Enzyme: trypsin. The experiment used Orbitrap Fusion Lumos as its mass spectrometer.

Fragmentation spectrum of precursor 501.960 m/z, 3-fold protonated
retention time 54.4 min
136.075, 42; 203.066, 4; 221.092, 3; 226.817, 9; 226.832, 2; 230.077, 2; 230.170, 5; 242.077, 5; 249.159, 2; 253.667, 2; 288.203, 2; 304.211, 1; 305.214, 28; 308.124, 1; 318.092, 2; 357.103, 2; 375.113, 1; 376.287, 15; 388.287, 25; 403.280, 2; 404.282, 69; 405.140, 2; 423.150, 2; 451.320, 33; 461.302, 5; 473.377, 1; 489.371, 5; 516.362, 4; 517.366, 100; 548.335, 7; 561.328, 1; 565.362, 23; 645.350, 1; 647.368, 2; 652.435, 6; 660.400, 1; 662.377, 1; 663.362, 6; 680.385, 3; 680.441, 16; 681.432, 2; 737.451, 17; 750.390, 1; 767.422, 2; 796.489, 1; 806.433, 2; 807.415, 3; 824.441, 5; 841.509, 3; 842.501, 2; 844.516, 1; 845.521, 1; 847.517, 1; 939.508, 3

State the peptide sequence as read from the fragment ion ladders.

Precursor record: m/z 501.960 | charge 3+ | neutral mass 1502.858 Da.

Reading the y ions from the C-terminus, with water plus a proton (19.018) as the start:
y1 451.320: +432.302 = K(+304.21)
y2 565.362: +114.042 = N
y3 680.385: +115.023 = D
y4 767.422: +87.037 = S
y5 824.441: +57.019 = G
From the last y ion to the whole peptide (MH+): 679.42 = an unresolved gap

b series, N-terminal residue first, counted from a proton (1.007):
b1 404.282: +403.275 = V with the terminal +304.21
b2 517.366: +113.084 = L/I
b4 737.451: +220.085 = possibly G + Y
b6 939.508: +202.057 = possibly D + S
Spacing between the final b ion and MH+ minus water: 546.35 = possibly K(+304.21) + N

From b 517.366, y 824.441 and the neutral mass: 163.07 = Y

The peptide in the match is [TMTpro]-VLYGSDNK[TMTpro], at 1502.859 Da by calculation. These steps cannot tell L from I.

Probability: 99%
Peak labels:
517.366	b2
404.282	b1
136.075	Imm-Y
451.320	y1
305.214	tag ion
565.362	y2
737.451	b4
376.287	a1
548.335	y2-NH3
652.435	a3
663.362	y3-NH3
489.371	a2
824.441	y5
203.066	int. SD
680.385	y3
807.415	y5-NH3
939.508	b6
221.092	int. YG
767.422	y4
806.433	y5-H2O
423.150	int. YGSD
230.077	int. DN
750.390	y4-NH3
308.124	int. YGS
662.377	y3-H2O